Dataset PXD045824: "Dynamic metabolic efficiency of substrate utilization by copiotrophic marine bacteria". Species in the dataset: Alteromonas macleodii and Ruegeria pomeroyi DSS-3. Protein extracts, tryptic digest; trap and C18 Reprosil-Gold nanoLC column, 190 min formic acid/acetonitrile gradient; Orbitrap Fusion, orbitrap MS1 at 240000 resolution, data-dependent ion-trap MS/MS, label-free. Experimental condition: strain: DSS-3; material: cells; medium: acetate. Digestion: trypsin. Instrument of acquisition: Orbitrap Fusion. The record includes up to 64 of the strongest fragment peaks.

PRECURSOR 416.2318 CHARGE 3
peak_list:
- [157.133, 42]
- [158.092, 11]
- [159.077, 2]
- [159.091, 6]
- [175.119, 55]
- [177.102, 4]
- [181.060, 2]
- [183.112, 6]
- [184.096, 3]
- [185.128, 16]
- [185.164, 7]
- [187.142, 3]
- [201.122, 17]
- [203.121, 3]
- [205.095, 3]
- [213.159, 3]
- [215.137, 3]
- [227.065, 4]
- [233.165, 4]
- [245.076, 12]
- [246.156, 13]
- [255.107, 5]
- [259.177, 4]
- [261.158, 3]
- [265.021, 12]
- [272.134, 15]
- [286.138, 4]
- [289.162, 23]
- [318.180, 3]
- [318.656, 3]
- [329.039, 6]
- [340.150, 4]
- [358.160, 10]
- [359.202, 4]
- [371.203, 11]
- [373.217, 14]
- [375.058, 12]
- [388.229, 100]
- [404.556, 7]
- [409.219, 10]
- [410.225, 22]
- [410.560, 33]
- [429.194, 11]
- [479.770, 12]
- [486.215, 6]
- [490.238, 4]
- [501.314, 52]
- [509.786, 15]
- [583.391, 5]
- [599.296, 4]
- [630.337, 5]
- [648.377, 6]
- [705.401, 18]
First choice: AIEDIGFIVNR
Conf.: 0.99
PTMs: none; Formula: C56H91N15O17; Monoisotopic mass: 1245.6717 Da; Bonds covered: 8 of 10; Source protein: Pseudouridine synthase (SPO2984, Q5LP66); Protein positions: 199-209; Observed mass: 1245.674 Da; Residues the ladder does not order: A1-I2, E3-D4
Explained peaks: y1 = 175.119 | y2 = 289.162 | y3 = 388.229 | y4 = 501.314 | y5 = 648.377 | y6 = 705.401 | b2 = 185.128 | b4 = 429.194 | b6 = 599.296 | y1-NH3 = 158.092 | y2-NH3 = 272.134 | y3-NH3 = 371.203 | a2 = 157.133 | precursor-H2O+++ = 410.225 | precursor-NH3+++ = 410.560 | internal-GF-CO = 177.102 | internal-IV-CO = 185.164 | internal-GF = 205.095 | internal-IV = 213.159 | internal-ED-H2O = 227.065 | internal-FI-CO = 233.165 | internal-ED = 245.076 | internal-FI = 261.158 | internal-DIG = 286.138 | internal-IGF = 318.180 | internal-IED-H2O = 340.150 | internal-IED = 358.160